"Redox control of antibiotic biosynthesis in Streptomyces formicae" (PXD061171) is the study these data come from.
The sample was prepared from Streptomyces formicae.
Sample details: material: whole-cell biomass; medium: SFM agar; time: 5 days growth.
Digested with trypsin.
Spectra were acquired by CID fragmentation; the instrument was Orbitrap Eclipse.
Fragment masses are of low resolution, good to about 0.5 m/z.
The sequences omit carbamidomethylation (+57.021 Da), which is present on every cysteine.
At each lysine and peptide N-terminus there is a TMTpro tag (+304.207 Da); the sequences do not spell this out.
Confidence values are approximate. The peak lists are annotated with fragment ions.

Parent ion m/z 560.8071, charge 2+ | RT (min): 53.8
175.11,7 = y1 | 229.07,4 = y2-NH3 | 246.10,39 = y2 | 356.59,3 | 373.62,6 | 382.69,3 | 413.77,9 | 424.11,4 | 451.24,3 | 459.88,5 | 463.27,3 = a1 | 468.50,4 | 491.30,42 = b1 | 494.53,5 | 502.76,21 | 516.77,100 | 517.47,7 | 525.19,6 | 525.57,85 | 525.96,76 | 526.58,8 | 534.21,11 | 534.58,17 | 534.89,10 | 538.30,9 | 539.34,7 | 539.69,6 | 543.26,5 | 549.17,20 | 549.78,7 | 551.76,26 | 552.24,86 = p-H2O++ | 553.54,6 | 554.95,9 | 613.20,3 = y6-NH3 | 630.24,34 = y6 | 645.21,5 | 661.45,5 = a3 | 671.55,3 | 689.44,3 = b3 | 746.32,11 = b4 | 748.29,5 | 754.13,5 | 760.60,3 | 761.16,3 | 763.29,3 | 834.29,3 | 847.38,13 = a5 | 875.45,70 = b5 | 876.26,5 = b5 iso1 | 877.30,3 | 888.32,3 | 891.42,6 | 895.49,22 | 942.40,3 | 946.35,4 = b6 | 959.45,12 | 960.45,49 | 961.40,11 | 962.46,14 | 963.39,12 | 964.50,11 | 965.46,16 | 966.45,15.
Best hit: WPTGEAR - 98%
Modified residues: only the fixed ones
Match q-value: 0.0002
From protein: N-acetyltransferase domain-containing protein (KY5_0142, A0A291Q0F5)
Position in protein: 161-167
Taxon: Streptomyces formicae
Stretches of unproven order: P2-T3